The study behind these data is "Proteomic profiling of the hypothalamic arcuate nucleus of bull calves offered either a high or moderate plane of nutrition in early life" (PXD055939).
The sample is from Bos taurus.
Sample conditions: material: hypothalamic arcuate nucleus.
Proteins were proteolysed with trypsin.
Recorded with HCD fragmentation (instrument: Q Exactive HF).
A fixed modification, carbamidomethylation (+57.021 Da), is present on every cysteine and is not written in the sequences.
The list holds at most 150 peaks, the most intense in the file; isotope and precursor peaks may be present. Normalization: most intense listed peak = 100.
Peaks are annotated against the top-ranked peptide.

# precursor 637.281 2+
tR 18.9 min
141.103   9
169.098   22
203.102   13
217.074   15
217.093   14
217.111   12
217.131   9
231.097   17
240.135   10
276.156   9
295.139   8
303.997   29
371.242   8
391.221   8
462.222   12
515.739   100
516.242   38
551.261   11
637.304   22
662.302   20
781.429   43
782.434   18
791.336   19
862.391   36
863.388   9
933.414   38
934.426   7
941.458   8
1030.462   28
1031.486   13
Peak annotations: int(AP-28) 141.103, int(AP) 169.098, int(APA) 240.135, y2 276.156, y4 462.222, y10^2 515.739, y10^2 isotope 516.242, y11^2 551.261, y6 662.302, y7 791.336, y8 862.391, y8 isotope 863.388, y9 933.414, y10 1030.462
Possible sequences:
  GDAPAAEAEAN[+0.9840]EK	0.95
Mods: deamidation on N11
Chemical formula: C51H80N14O24
Monoisotopic mass: 1272.5470 Da
Protein match: Neuromodulin (GAP43, P06836)
Protein's organism: Bos taurus